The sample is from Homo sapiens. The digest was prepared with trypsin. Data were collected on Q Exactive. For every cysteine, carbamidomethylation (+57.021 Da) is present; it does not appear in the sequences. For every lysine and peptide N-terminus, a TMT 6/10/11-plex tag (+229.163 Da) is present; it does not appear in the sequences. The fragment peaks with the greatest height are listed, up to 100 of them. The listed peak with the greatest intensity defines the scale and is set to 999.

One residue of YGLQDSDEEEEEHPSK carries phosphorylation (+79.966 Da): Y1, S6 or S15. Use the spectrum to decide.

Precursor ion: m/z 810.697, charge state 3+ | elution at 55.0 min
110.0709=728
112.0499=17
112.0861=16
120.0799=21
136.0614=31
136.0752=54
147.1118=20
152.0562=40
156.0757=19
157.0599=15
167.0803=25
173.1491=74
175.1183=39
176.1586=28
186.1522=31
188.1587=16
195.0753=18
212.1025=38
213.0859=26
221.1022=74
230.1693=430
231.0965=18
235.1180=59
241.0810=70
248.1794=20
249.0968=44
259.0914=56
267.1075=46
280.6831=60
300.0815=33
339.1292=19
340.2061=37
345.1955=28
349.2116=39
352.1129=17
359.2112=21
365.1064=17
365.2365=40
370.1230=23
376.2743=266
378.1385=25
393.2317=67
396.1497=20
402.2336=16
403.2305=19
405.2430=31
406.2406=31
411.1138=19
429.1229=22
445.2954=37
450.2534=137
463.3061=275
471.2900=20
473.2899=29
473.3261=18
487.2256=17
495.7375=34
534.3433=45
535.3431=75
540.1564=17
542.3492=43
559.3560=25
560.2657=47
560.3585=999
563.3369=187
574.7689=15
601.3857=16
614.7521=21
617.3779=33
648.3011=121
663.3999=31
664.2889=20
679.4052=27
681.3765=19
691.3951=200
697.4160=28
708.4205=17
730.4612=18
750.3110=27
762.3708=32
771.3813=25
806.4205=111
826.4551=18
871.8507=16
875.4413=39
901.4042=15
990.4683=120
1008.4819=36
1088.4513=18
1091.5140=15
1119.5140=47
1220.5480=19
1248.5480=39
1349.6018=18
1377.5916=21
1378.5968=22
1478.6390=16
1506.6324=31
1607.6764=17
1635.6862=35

YGLQDS[+79.9663]DEEEEEHPSK, modified at S6. b2 at 450.2534, b3 at 563.3369 and b4 at 691.3951 will fit S6 but will not fit Y1. y3^2 at 280.6831, y2 at 463.3061 and y3 at 560.3585 will fit S6 but will not fit S15.

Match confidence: 99%
Peak labels: 560.36 (y3), 110.07 (Imm-H), 230.17 (cleaved tag), 463.31 (y2), 376.27 (y1), 691.40 (b4), 563.34 (b3), 450.25 (b2), 990.47 (b7-H3PO4), 806.42 (b5), 535.34 (a3), 241.08 (internal-EE-H2O), 393.23 (b1), 280.68 (y3^2), 235.12 (internal-HP), 259.09 (internal-EE), 136.08 (Imm-Y), 1119.51 (b8-H3PO4), 267.11 (internal-EH), 249.10 (internal-EH-H2O), 542.35 (y3-H2O), 365.24 (a1), 349.21 (y4^2), 875.44 (b6-H3PO4), 1248.55 (b9-H3PO4), 340.21 (y4-H2O^2), 445.30 (y2-H2O), 1635.69 (b12-H3PO4), 1506.63 (b11-H3PO4), 663.40 (a4), 697.42 (y4), 679.41 (y4-H2O), 378.14 (internal-EEH-H2O), 1378.60 (b10-H3PO4 iso1), 1377.59 (b10-H3PO4), 396.15 (internal-EEH), 1088.45 (b7), 231.10 (internal-EE-CO), 826.46 (y5)